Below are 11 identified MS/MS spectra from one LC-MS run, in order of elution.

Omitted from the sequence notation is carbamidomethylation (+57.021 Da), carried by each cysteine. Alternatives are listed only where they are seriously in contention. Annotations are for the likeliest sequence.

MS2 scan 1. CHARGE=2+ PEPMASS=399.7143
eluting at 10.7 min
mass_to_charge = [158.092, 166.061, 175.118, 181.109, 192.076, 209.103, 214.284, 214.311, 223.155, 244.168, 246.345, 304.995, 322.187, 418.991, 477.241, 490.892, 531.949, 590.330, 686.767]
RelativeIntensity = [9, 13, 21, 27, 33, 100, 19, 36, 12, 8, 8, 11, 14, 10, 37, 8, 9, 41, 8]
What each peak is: 175.118 is y1, 477.241 is y5, 590.330 is y6, 209.103 is b2, 322.187 is b3, 158.092 is y1-NH3, 181.109 is a2
Match: AHITGGSR (confidence 90%)
Precursor mass error: -0.4 ppm; Matched intensity: 59%; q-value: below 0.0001; Observed mass: 797.414 Da

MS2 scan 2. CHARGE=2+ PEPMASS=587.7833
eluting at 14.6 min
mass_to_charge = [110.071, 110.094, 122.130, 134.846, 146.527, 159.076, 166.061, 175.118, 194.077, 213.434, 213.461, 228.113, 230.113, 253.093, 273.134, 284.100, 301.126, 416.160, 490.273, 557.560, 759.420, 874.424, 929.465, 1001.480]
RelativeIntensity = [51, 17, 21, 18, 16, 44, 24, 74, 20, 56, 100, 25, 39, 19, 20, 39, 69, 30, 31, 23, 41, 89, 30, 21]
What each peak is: 175.118 is y1, 759.420 is y7, 874.424 is y8, 301.126 is b2, 416.160 is b3, 273.134 is a2, 253.093 is int. HD, 110.071 is imm. H
Match: YHDNVNGSLR (confidence 90%)
Precursor mass error: -0.5 ppm; Matched intensity: 43%; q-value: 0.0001; Observed mass: 1173.552 Da

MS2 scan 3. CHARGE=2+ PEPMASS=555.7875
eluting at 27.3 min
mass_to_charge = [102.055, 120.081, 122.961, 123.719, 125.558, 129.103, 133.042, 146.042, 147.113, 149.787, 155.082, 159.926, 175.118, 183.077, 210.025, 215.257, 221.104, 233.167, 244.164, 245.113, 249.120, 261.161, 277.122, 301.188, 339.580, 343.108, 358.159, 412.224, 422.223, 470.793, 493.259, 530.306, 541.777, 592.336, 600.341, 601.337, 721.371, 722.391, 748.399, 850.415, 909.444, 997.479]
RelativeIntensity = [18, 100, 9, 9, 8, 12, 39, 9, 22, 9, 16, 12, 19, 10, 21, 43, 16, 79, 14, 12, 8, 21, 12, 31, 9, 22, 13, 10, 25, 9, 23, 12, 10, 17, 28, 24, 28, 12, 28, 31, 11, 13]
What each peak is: 147.113 is y1, 422.223 is y4, 493.259 is y5, 592.336 is y6, 721.371 is y7, 850.415 is y8, 997.479 is y9, 261.161 is b2, 129.103 is y1-H2O, 233.167 is a2, 358.159 is int. EEV, 102.055 is imm. E, 120.081 is imm. F
Match: LFEEVASSTK (confidence 99%)
Precursor mass error: -0.0 ppm; Matched intensity: 46%; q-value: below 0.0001; Observed mass: 1109.560 Da

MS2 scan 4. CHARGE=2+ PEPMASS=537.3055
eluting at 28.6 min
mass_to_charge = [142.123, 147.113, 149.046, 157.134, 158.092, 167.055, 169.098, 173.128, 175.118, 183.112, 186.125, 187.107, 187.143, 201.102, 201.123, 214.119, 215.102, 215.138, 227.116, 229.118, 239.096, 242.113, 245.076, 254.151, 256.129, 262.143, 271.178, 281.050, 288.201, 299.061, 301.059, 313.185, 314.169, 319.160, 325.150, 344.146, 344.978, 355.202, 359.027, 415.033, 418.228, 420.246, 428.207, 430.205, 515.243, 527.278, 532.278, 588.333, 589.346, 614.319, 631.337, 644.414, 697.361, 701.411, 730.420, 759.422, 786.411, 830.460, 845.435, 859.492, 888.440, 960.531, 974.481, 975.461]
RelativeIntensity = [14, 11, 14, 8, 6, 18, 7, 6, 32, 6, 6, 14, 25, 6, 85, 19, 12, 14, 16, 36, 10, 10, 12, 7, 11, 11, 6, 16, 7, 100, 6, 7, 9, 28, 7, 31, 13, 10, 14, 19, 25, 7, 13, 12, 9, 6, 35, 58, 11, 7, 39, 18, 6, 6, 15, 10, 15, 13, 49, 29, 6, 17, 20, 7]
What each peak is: 175.118 is y1, 288.201 is y2, 644.414 is y6, 759.422 is y7, 830.460 is y8, 430.205 is b4, 614.319 is b6, 786.411 is b8, 158.092 is y1-NH3, 271.178 is y2-NH3, 227.116 is b2-NH3, 697.361 is b7-H2O
Match: SRADALTAIR (confidence 90%)
Precursor mass error: -2.3 ppm; Matched intensity: 13%; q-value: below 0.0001; Observed mass: 1072.596 Da

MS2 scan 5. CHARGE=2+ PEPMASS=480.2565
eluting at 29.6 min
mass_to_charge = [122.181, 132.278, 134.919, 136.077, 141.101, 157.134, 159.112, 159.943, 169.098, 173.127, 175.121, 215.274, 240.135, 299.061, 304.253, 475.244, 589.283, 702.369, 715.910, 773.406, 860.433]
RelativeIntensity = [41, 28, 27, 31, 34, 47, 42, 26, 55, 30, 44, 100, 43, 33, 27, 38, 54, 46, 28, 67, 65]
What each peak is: 175.121 is y1, 475.244 is y3, 589.283 is y4, 702.369 is y5, 773.406 is y6, 860.433 is y7, 169.098 is b2-H2O, 240.135 is b3-H2O, 159.112 is a2
Match: VSAINWNR (confidence 99%)
Precursor mass error: -0.0 ppm; Matched intensity: 50%; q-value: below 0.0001; Observed mass: 958.498 Da

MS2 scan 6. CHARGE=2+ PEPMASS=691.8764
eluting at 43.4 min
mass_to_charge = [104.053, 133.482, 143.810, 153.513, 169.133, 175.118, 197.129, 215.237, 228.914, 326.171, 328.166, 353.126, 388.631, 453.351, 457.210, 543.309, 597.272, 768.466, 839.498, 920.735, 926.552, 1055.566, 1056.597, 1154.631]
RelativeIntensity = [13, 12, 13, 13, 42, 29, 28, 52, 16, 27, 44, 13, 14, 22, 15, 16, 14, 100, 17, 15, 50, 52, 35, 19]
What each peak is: 175.118 is y1, 768.466 is y8, 839.498 is y9, 926.552 is y10, 1055.566 is y11, 1154.631 is y12, 328.166 is b3, 457.210 is b4, 597.272 is b6-H2O, 169.133 is int. PV-CO, 197.129 is int. PV, 104.053 is imm. M
Match: MPVESAPAALAAVR (confidence 90%)
Precursor mass error: -0.4 ppm; Matched intensity: 63%; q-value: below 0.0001; Observed mass: 1381.738 Da

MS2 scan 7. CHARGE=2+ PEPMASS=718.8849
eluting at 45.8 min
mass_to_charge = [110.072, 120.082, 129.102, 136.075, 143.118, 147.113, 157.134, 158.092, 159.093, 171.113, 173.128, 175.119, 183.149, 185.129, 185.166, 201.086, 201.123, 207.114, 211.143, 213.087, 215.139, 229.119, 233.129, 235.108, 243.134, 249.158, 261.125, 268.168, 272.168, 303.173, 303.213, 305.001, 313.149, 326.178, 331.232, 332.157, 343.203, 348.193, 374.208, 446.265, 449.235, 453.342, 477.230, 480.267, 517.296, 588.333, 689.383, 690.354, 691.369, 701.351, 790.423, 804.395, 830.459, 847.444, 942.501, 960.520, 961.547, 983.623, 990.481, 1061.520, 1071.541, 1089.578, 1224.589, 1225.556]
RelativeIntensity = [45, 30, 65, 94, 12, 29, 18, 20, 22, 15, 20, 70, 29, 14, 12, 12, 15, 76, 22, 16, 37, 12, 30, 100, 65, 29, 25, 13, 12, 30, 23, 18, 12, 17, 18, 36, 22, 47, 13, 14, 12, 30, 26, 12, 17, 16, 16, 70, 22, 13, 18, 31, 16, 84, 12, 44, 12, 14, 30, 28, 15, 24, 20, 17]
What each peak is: 147.113 is y1, 331.232 is y3, 446.265 is y4, 517.296 is y5, 588.333 is y6, 689.383 is y7, 790.423 is y8, 847.444 is y9, 960.520 is y10, 1089.578 is y11, 235.108 is b2, 348.193 is b3, 477.230 is b4, 129.102 is y1-H2O, 201.123 is y2-NH3, 207.114 is a2, 449.235 is a4, 136.075 is imm. Y
Match: AYIEIGTTAADLAK (confidence 99%)
Precursor mass error: -0.4 ppm; Matched intensity: 40%; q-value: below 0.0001; Observed mass: 1435.755 Da

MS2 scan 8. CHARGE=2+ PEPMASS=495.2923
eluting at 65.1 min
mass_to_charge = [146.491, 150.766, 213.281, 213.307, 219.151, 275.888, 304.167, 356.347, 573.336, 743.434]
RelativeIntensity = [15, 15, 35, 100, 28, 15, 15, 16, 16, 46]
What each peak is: 573.336 is y5, 743.434 is y7, 304.167 is b3, 219.151 is a2
Match: FVGLIDAVR (confidence 90%)
Precursor mass error: -0.5 ppm; Matched intensity: 35%; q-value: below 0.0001; Observed mass: 988.570 Da

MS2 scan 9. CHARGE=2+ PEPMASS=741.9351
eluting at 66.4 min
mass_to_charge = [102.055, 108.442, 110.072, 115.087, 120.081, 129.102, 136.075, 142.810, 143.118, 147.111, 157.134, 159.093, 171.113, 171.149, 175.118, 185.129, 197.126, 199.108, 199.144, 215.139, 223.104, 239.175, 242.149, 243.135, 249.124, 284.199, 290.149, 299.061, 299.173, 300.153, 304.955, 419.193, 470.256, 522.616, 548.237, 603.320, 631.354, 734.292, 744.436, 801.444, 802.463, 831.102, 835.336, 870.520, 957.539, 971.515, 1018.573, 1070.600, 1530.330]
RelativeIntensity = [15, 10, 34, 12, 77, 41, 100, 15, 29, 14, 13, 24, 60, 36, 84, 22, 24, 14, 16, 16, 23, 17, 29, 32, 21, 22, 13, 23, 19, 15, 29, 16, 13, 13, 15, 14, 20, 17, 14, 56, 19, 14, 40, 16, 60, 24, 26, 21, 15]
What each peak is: 175.118 is y1, 631.354 is y6, 744.436 is y7, 801.444 is y8, 957.539 is y10, 171.113 is b2, 284.199 is b3, 143.118 is a2, 299.173 is int. GLQ, 300.153 is int. ELG, 102.055 is imm. E
Match: GLLELGVGLGLQSAR (confidence 99%)
Precursor mass error: -0.6 ppm; Matched intensity: 30%; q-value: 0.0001; Observed mass: 1481.856 Da

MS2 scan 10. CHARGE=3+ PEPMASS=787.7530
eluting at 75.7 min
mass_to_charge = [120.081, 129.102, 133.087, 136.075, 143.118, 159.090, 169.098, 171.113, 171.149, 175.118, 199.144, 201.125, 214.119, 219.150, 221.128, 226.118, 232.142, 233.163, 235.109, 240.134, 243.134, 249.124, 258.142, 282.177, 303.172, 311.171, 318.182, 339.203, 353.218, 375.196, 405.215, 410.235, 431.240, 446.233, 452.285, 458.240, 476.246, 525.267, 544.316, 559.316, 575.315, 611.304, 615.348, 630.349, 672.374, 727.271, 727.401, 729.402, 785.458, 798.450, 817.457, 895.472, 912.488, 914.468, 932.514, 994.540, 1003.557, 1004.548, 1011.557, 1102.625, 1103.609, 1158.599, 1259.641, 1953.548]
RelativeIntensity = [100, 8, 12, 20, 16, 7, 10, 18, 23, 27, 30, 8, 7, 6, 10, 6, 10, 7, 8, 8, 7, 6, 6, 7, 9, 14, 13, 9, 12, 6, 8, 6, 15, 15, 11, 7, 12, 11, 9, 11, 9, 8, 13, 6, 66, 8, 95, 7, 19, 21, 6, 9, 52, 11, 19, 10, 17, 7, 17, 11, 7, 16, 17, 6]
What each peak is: 175.118 is y1, 375.196 is y3, 446.233 is y4, 559.316 is y5, 630.349 is y6, 727.401 is y7, 798.450 is y8, 912.488 is y9, 1011.557 is y10, 1158.599 is y11, 171.113 is b2, 318.182 is b3, 405.215 is b4, 476.246 is b5, 575.315 is b6, 817.457 is b8, 895.472 is y9-NH3, 994.540 is y10-NH3, 458.240 is b5-H2O, 914.468 is b9-H2O, 143.118 is a2, 169.098 is int. AP, 214.119 is int. VN, 221.128 is int. TF-CO, 235.109 is int. FS, 240.134 is int. APA, 243.134 is int. IE, 249.124 is int. TF, 258.142 is int. SAV, 353.218 is int. APAL, 120.081 is imm. F
Match: GLFSAVIEDAVTFVNAPALAAER (confidence 99%)
Precursor mass error: -0.2 ppm; Matched intensity: 56%; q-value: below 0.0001; Observed mass: 2360.237 Da
Another precursor seems to contribute: VVISAPQGLEYVVAFLGALQAGR (3+), giving 199.144 is b2, 544.316 is y5, 672.374 is y7, 785.458 is y8, 1003.557 is y10, 1102.625 is y11

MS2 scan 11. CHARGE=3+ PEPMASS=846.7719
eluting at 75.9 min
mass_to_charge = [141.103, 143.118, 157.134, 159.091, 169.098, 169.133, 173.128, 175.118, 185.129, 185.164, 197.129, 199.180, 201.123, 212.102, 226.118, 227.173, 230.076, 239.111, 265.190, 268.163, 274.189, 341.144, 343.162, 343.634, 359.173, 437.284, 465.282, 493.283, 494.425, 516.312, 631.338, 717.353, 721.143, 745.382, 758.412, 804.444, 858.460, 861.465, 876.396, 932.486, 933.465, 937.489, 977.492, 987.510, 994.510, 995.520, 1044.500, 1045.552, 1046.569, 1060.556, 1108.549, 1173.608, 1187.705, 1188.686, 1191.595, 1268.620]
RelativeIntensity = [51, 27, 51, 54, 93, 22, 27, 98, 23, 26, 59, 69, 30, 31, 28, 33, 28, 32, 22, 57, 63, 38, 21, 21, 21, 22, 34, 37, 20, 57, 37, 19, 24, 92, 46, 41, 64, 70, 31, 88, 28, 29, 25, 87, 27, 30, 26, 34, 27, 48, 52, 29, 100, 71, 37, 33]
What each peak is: 175.118 is y1, 274.189 is y2, 516.312 is y4, 631.338 is y5, 745.382 is y6, 858.460 is y7, 987.510 is y8, 1173.608 is y10, 185.129 is b2, 157.134 is a2, 268.163 is int. PAV, 343.162 is int. LND
Match: ALPAVLTRPSDDESVELNDIEVR (confidence 90%)
Precursor mass error: -1.4 ppm; Matched intensity: 28%; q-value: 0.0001; Observed mass: 2537.294 Da

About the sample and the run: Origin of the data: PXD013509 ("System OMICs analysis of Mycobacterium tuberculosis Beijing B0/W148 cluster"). Sample organism: Mycobacterium tuberculosis. Proteogenomic and multi-omics characterisation of Mycobacterium tuberculosis strain RUS_B0, a representative of the Beijing B0/W148 cluster, compared with reference strain H37Rv. Label-free proteomics of cultured cells was combined with genome and RNA-seq data to find expression differences, correct gene start sites and identify new genes; the H37Rv proteome came from a separate dataset. Protease: trypsin. Instrument: Q Exactive.